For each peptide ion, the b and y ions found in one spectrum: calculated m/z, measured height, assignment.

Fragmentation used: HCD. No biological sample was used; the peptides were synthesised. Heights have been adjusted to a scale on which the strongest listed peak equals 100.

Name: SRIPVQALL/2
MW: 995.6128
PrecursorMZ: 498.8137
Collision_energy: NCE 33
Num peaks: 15
132.102 11 y1
227.642 6 b4^2
244.140 3 b2
245.186 13 y2
277.176 5 b5^2
316.223 1 y3
341.206 25 b6^2
357.224 9 b3
376.724 27 b7^2
433.266 1 b8^2
454.277 1 b4
553.346 35 b5
681.404 38 b6
752.441 100 b7
865.525 17 b8

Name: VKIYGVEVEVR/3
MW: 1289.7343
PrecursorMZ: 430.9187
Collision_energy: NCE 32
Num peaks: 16
175.119 67 y1
228.171 9 b2
251.653 4 y4^2
274.187 56 y2
341.255 5 b3
403.230 98 y3
502.298 100 y4
504.318 2 b4
561.340 28 b5
596.340 3 y10^2
631.341 70 y5
660.408 15 b6
730.409 3 y6
787.431 9 y7
789.451 9 b7
950.494 6 y8

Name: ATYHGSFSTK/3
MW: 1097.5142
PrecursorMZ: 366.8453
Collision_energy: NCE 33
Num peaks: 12
147.113 62 y1
173.092 11 b2
248.160 33 y2
335.193 31 y3
382.190 100 y7^2
463.722 7 y8^2
482.261 13 y4
514.246 2 y9^2
569.293 16 y5
617.268 8 b6
626.314 86 y6
763.373 36 y7

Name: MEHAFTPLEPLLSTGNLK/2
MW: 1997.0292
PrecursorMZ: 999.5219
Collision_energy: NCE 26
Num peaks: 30
147.113 1 y1
260.197 4 y2
261.090 1 b2
374.240 2 y3
398.149 43 b3
431.261 4 y4
469.186 46 b4
532.309 7 y5
577.271 1 b10^2
616.255 42 b5
619.341 13 y6
641.374 1 y12^2
717.302 61 b6
732.425 5 y7
869.480 33 y16^2
926.469 3 b17^2
927.439 6 b8
934.002 2 y17^2
942.562 36 y9
1056.482 17 b9
1071.604 9 y10
1184.688 2 y11
1266.619 2 b11
1281.741 100 y12
1379.703 4 b12
1382.789 38 y13
1466.735 1 b13
1529.857 28 y14
1567.782 1 b14
1600.895 14 y15

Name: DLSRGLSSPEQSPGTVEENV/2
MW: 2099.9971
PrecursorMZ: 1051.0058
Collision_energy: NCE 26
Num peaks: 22
118.086 3 y1
229.118 4 b2
232.129 21 y2
361.172 8 y3
472.251 6 b4
490.214 10 y4
642.357 24 b6
729.389 30 b7
756.868 5 b15^2
806.402 7 b16^2
816.421 65 b8
844.405 100 y8
870.924 10 b17^2
931.437 30 y9
935.445 13 b18^2
992.466 10 b19^2
1042.516 44 b10
1170.575 44 b11
1257.607 74 b12
1285.591 18 y12
1512.729 6 b15
1611.797 8 b16

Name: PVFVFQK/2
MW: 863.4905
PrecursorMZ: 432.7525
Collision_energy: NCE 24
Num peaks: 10
147.113 12 y1
197.128 39 b2
275.171 4 y2
344.197 8 b3
422.240 11 y3
443.265 7 b4
521.308 12 y4
590.334 3 b5
668.377 100 y5
767.445 30 y6